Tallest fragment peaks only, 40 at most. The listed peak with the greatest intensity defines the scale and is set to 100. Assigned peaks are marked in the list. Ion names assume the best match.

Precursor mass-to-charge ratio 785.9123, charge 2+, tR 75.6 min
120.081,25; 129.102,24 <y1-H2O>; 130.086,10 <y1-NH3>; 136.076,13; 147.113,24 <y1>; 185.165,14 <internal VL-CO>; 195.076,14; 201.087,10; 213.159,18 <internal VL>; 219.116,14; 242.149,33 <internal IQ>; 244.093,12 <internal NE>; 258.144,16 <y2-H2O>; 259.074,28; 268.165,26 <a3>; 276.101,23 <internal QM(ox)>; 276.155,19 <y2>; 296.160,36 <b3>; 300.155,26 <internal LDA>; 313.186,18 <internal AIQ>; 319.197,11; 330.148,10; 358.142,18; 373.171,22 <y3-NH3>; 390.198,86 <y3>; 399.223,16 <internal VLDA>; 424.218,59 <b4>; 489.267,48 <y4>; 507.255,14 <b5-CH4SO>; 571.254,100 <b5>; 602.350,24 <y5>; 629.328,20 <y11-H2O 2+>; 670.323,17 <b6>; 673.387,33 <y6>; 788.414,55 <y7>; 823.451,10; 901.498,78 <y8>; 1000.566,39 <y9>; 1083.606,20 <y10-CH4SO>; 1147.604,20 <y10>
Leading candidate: (pyro)-QAIQM(ox)VLDALVNEK, 99%
PTMs: cyclisation to pyroglutamate on the N-terminus and oxidation on M5
Intensity explained: 86%
Cleavages seen: 11 of 13
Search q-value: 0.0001
Species: Roseburia intestinalis
Observed mass: 1569.810 Da

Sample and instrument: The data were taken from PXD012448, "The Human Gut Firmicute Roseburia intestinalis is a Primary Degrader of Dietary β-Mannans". Species sampled: Roseburia intestinalis L1-82. Mid-exponential cultures; bead-beating lysis, TCA precipitation, SDS-PAGE cut into five slices, in-gel tryptic digestion, C18 ZipTip desalting; nanoLC-MS/MS on Q Exactive; MaxQuant label-free quantification. Sample details: strain: L1-82; genome: PRJNA30005; medium: YCFA with 0.5% glucose; time: mid-exponential phase. Protease: trypsin. Precursors were fragmented using HCD; instrument: Q Exactive.